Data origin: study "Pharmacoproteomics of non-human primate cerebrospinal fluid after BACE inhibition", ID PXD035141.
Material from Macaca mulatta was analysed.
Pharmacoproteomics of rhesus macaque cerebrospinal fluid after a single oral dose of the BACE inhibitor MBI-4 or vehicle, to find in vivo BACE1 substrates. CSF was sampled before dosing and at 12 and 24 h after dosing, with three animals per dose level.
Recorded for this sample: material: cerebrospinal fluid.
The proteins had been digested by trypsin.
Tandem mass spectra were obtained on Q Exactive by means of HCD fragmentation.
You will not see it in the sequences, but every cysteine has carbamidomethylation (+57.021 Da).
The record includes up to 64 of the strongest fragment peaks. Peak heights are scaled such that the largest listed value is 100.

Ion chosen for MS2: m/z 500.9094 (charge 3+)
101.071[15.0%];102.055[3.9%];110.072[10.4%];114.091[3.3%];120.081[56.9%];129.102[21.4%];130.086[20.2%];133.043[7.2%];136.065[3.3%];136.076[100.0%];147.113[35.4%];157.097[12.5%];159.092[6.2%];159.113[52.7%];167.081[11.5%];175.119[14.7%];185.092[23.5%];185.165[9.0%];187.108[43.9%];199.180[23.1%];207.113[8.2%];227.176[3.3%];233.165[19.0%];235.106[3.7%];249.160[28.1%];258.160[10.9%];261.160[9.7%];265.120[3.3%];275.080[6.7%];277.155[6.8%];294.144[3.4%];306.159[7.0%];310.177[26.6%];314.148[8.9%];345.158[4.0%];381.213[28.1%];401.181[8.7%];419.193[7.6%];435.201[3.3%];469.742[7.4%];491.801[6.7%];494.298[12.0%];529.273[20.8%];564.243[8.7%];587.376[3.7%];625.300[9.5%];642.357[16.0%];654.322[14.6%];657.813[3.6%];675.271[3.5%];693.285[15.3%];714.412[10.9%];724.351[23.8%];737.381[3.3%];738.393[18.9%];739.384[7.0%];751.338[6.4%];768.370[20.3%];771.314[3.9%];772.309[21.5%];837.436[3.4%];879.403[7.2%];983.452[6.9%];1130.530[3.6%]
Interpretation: VSPSFSQNCLAYK 0.99
Modified residues: only the fixed ones | Elemental formula: C66H101N17O21S | Monoisotopic mass: 1499.7079 Da | Precursor mass error: -1.0 ppm | Share of listed intensity explained: 60% | Bonds covered: 9 of 12 | Species: Macaca mulatta | Observed mass: 1499.706 Da | Stretches of unproven order: V1-S2, P3-S4, S6-Q7
Fragment matches:
imm(Q) 101.07
imm(F) 120.08
y1-H2O 129.10
y1-NH3 130.09
imm(C(cam)) 133.04
imm(Y) 136.08
y1 147.11
internal-SP-CO 157.10
a2 159.11
internal-SP-H2O 167.08
internal-SP 185.09
b2 187.11
internal-SF-CO 207.11
internal-SF 235.11
internal-NC 275.08
y2 310.18
internal-CLA 345.16
y3 381.21
internal-SPSF 419.19
y4 494.30
y5 654.32
y11²⁺ 657.81
y6-NH3 751.34
y6 768.37
y7-NH3 879.40
y8 983.45
y9 1130.53